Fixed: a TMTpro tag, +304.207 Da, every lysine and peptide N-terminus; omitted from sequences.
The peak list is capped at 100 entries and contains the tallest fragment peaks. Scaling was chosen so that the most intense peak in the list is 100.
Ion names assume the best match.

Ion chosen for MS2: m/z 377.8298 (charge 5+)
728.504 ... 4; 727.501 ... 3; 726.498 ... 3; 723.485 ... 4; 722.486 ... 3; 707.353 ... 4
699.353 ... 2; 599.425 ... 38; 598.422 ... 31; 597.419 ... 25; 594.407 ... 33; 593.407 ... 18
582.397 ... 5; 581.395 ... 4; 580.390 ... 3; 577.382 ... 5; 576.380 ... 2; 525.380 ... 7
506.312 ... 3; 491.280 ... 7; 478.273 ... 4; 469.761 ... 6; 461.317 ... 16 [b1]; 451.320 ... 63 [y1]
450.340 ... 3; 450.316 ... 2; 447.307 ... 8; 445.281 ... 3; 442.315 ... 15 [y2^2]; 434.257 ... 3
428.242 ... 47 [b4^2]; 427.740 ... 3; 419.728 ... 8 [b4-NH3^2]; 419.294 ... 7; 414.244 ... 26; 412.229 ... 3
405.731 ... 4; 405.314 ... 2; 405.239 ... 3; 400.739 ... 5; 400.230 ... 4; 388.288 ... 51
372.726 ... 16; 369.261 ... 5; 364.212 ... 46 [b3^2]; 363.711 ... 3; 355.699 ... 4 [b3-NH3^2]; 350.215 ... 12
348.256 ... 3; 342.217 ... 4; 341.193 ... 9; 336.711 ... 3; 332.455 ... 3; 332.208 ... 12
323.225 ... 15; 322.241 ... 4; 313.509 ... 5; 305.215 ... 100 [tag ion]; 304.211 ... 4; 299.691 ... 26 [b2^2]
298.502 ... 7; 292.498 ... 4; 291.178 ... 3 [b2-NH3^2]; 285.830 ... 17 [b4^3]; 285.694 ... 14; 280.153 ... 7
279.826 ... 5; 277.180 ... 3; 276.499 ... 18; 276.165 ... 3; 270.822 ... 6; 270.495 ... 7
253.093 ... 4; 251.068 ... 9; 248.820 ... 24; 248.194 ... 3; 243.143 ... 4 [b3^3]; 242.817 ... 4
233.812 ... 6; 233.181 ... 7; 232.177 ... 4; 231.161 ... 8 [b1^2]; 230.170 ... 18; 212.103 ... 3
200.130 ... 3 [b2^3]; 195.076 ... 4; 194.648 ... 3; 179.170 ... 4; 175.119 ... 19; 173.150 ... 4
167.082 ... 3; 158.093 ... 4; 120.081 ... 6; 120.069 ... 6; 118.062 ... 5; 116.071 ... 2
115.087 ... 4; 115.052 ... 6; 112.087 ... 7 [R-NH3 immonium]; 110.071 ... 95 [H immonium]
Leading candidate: RHEQM[Oxidation]KK - 99%
PTMs: oxidation on M5
Chemical formula: C63[13C]21H144N18[15N]6O21S
Backbone bonds with an ion: 6 of 6
Stretches of unproven order: none

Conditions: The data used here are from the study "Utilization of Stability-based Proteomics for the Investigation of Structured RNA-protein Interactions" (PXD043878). Sample species: Homo sapiens. enzyme=trypsin. Acquisition details: instrument Orbitrap Exploris 480, fragmentation HCD.